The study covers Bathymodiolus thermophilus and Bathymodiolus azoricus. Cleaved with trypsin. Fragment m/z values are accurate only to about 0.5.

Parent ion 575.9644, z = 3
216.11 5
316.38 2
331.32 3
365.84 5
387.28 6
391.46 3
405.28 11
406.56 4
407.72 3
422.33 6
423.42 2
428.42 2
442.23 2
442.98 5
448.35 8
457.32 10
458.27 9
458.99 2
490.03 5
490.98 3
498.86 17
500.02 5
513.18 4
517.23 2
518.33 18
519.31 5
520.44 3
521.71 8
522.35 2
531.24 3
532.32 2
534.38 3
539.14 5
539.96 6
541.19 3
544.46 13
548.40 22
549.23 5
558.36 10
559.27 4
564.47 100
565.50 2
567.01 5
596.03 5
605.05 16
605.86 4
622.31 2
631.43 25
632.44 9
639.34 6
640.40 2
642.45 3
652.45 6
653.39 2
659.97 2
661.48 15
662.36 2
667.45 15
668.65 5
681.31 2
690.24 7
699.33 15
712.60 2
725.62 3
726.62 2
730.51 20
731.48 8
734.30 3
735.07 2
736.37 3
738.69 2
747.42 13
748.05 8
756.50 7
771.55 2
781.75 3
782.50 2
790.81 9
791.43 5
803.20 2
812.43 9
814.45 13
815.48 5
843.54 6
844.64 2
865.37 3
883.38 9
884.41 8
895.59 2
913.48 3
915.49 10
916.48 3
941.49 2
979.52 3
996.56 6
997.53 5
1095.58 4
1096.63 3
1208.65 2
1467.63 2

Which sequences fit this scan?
{"QYTDMPFLVILEEK": "99%"}

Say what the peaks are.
{"405.28": "y3", "518.33": "y4", "631.43": "y5", "730.51": "y6", "843.54": "y7", "422.33": "y7(2+)", "544.46": "y9(2+)", "667.45": "y11(2+)", "639.34": "b5", "736.37": "b6", "883.38": "b7", "996.56": "b8", "498.86": "b8(2+)", "1095.58": "b9", "548.40": "b9(2+)", "1208.65": "b10", "605.05": "b10(2+)", "661.48": "b11(2+)", "387.28": "y3-18", "622.31": "b5-17", "865.37": "b7-18", "979.52": "b8-17", "519.31": "y4 iso1", "632.44": "y5 iso1", "640.40": "b5 iso1", "731.48": "y6 iso1", "844.64": "y7 iso1", "997.53": "b8 iso1", "1096.63": "b9 iso1"}

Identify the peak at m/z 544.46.
Peak at m/z 544.46, assigned y9(2+): the last 9 residues (PFLVILEEK), charge 2+.

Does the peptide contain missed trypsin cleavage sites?
The peptide contains none.

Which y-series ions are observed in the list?
y3, y4, y5, y6, y7, y9 and y11.

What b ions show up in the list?
b5, b6, b7, b8, b9, b10 and b11.